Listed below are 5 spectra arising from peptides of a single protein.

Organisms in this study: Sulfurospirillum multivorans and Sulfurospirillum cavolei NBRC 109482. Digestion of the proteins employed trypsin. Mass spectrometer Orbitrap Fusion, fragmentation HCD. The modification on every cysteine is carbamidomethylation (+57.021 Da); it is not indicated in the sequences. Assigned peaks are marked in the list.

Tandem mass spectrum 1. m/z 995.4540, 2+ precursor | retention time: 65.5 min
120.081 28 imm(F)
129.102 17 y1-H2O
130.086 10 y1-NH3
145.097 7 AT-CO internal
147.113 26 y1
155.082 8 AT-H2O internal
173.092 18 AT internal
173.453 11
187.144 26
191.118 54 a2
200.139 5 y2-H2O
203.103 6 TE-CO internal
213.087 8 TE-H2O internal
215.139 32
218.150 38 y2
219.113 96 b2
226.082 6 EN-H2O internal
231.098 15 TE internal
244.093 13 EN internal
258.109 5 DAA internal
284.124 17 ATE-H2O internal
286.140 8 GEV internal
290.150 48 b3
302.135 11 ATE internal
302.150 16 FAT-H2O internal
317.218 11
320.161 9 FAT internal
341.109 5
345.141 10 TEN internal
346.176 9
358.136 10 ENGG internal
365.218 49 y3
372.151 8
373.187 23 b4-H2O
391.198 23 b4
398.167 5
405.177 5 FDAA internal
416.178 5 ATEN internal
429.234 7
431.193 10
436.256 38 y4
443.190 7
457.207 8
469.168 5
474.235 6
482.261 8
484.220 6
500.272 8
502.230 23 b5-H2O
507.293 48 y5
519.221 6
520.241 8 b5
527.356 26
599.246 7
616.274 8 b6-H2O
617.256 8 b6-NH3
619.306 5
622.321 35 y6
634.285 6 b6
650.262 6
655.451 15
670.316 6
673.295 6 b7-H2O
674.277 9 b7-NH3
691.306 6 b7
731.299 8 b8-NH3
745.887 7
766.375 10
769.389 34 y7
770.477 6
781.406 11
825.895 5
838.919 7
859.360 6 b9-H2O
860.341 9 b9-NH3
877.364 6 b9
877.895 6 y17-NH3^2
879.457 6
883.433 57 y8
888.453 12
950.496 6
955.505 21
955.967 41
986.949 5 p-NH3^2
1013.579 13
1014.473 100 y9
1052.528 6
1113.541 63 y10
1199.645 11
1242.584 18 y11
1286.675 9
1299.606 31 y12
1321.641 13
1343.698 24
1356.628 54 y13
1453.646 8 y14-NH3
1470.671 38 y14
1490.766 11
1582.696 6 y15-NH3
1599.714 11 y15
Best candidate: AFATENGGEVMNFDAAFAK
Posterior probability: 0.99
Probably mixed in: TIVDAFGSGEGWDKPIGLK, charge 2, m/z 995.52; its peaks: b2 215.139, y3 317.218, b4 429.234, b5 500.272, y5 527.356, y6 655.451, y7 770.477, y9 1013.579, y11 1199.645, y12 1286.675, y13 1343.698, y14 1490.766

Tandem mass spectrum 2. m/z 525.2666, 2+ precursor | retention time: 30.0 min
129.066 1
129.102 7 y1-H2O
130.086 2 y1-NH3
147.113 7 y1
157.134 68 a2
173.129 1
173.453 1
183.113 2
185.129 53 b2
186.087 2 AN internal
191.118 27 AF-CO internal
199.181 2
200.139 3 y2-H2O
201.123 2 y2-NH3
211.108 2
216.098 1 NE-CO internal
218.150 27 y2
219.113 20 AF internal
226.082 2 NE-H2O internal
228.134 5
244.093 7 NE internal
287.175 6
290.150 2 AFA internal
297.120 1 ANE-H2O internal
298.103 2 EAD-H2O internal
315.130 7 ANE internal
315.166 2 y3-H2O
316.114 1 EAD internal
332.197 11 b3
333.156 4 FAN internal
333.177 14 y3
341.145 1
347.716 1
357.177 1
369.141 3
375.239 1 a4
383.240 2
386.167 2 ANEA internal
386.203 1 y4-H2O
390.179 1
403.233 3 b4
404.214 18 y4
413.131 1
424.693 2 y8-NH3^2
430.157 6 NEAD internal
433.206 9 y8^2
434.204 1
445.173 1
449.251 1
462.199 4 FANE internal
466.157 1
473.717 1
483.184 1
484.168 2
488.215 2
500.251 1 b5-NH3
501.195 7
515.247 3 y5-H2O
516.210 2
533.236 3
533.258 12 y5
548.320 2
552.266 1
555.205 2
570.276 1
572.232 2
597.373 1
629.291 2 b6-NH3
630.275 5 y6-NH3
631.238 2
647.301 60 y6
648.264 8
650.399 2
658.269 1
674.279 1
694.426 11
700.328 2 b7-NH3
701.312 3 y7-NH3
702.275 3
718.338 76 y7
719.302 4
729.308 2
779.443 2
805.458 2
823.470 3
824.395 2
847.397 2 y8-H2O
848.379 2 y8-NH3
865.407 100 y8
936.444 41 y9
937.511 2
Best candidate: LAFANEADAK
Posterior probability: 0.99

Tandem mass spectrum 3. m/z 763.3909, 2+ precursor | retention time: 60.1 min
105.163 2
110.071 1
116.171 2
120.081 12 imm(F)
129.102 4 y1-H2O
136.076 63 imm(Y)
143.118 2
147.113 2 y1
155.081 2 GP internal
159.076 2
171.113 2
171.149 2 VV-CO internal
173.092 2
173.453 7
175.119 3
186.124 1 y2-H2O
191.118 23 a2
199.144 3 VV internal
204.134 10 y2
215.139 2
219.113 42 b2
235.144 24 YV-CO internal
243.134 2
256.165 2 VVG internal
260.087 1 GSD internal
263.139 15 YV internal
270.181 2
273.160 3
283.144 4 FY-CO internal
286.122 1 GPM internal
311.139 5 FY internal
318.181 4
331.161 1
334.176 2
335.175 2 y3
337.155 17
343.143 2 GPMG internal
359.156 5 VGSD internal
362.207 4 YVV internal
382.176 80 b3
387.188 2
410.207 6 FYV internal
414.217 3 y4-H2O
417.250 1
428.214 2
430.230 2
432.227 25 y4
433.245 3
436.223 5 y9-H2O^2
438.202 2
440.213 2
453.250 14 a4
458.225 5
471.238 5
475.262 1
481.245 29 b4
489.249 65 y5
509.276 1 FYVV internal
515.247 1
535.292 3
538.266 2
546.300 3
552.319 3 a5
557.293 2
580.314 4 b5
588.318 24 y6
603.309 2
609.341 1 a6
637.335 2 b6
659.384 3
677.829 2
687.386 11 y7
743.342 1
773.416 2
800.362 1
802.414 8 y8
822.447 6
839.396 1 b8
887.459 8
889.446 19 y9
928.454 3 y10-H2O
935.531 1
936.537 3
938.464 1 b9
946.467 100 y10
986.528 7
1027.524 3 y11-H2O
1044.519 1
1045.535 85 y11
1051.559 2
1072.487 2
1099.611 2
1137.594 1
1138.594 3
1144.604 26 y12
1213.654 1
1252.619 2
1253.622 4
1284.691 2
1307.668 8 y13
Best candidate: AFYVVGSDVVGPMGK
Posterior probability: 0.99
Probably mixed in: TGLDSDIYLAVNSR, charge 2, m/z 762.39; its peaks: b2 159.076, y1 175.119, b4 387.188, y4 475.262, y5 546.300, y6 659.384, y7 822.447, y8 935.531, y10 1137.594, y11 1252.619

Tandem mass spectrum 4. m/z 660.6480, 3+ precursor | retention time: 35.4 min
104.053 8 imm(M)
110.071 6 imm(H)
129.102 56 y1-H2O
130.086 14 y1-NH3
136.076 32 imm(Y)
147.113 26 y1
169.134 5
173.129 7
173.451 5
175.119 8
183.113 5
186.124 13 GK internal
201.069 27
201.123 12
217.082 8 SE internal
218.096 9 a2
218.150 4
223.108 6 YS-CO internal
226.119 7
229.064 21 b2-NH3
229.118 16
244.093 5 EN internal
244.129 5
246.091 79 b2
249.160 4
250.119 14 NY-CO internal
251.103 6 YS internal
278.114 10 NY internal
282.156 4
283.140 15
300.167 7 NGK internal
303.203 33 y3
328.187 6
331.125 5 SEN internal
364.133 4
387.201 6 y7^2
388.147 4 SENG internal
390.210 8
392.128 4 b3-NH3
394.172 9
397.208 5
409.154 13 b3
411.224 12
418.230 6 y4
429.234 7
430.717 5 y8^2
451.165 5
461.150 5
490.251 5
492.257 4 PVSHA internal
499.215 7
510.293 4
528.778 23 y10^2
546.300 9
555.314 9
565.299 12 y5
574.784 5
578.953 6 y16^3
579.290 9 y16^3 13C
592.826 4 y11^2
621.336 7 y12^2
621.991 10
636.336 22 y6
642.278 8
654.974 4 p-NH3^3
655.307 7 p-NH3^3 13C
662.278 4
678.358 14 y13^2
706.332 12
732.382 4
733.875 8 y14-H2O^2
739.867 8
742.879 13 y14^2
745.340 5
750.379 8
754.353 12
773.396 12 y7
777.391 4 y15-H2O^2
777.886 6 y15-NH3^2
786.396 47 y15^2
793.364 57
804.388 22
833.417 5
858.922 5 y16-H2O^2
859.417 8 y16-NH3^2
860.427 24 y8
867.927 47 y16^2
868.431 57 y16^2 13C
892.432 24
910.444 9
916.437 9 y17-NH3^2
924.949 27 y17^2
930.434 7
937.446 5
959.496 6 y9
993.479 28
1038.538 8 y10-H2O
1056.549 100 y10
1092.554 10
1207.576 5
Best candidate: MNYSENGKPVSHAFDGVK
Posterior probability: 0.99

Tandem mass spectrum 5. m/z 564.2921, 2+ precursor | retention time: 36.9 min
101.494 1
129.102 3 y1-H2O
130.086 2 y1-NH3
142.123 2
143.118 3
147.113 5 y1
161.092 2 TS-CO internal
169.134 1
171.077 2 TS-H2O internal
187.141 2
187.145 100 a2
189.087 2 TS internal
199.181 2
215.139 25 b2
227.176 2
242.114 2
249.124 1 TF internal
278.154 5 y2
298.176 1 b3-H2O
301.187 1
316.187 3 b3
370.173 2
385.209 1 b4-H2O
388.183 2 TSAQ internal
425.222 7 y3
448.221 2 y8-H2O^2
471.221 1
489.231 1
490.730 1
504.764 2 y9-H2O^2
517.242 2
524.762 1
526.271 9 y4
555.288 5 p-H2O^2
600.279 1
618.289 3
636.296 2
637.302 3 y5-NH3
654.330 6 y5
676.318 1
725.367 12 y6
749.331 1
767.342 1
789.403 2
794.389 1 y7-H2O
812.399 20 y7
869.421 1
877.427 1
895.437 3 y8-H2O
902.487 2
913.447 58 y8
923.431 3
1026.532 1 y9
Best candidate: TLTSAQTFMK
Posterior probability: 0.99

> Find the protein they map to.
NosL family protein (SMUL_3232, A0AA86ARI7, Sulfurospirillum multivorans).

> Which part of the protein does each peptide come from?
LAFANEADAK (99-108), AFATENGGEVMNFDAAFAK (109-127), MNYSENGKPVSHAFDGVK (240-257), AFYVVGSDVVGPMGK (298-312), TLTSAQTFMK (319-328).

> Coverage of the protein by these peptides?
Coverage: 72 of 351 residues, 21%.